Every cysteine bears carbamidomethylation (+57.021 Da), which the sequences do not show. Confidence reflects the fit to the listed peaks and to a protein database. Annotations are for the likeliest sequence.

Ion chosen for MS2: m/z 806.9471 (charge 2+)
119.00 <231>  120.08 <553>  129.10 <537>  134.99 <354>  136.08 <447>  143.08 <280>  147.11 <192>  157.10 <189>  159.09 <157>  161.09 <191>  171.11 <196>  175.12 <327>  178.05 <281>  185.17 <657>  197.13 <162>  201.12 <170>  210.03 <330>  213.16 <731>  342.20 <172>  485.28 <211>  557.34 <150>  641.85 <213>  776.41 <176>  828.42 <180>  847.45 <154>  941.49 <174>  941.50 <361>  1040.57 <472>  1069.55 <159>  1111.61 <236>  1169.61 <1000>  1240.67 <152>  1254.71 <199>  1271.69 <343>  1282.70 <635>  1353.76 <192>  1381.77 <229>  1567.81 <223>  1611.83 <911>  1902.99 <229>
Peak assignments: 161.09 (y2); 1271.69 (y12); 213.16 (b2); 342.20 (b3); 1169.61 (b10); 1282.70 (b11); 641.85 (b11++); 1381.77 (b12); 143.08 (y2-H2O); 185.17 (a2); 1254.71 (a11); 1353.76 (a12); 120.08 (immonium F); 159.09 (immonium W)
Proposed peptides:
1. VLEPSRPFWGLVAAA (fair, 80%)
2. none of these (speculative, 20%)
Measured neutral mass: 1611.880 Da

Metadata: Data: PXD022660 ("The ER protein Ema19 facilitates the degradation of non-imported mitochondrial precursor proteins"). Organisms in this study: Chlamydomonas reinhardtii and Saccharomyces cerevisiae. Sample conditions: material: cell lysate; medium: full medium with 2% glucose; extract: GFP-Trap co-immunoprecipitation, on-bead tryptic digest. Digest: trypsin. The mass spectrometer was Q Exactive HF. These are deconvoluted peaks, so an ion of higher charge, the precursor included, can appear at its 1+ m/z.